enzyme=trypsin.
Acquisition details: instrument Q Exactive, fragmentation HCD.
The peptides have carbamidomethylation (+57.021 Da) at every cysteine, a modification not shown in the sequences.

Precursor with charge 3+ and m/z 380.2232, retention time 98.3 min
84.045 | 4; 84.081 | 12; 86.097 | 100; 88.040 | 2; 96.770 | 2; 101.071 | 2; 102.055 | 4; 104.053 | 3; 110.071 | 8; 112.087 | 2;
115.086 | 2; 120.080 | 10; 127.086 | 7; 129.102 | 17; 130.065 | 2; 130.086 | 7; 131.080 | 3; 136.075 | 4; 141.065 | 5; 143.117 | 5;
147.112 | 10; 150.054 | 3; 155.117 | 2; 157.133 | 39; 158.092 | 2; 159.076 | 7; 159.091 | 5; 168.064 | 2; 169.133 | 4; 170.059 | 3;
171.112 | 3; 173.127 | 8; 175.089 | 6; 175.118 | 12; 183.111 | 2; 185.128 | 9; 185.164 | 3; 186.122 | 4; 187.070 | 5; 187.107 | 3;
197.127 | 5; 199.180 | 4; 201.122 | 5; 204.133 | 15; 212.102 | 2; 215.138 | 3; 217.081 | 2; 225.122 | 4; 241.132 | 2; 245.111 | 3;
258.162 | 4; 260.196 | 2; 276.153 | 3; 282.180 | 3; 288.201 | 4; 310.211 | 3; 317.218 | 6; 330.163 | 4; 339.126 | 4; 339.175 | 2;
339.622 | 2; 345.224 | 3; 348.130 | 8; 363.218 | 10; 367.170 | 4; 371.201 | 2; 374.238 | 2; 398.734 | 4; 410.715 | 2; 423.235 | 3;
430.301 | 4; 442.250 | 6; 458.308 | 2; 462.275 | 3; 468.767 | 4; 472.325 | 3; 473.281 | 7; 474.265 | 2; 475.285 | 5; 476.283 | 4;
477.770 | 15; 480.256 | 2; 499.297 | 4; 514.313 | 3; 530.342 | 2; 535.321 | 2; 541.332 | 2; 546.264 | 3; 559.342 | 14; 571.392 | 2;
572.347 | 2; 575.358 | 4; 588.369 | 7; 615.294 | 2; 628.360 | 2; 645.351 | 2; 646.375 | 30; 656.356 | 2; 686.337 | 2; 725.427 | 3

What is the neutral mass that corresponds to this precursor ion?
1137.648 Da; that is (m/z − 1.00728) times 3.

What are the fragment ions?
147.11 y1; 204.13 y2; 317.22 y3; 374.24 y4; 475.29 y5; 588.37 y6; 725.43 y7; 363.22 y7^2; 398.73 y8^2; 442.25 y9^2; 477.77 y10^2; 185.13 b2; 129.10 y1-H2O; 130.09 y1-NH3; 186.12 y2-H2O; 187.11 y2-NH3; 468.77 y10-H2O^2; 157.13 a2; 131.08 int. AS-CO; 141.07 int. AS-H2O; 143.12 int. GL-CO; 159.08 int. AS; 171.11 int. GL; 197.13 int. LT-H2O; 215.14 int. LT; 367.17 int. ASAH; 423.24 int. AHLT; 84.08 immonium K-NH3; 86.10 immonium L/I; 110.07 immonium H

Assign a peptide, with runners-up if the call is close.
AIASAHLTGLGK, probability 99%

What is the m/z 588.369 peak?
m/z 588.369 = y6; the last 6 residues (LTGLGK), charge 1+.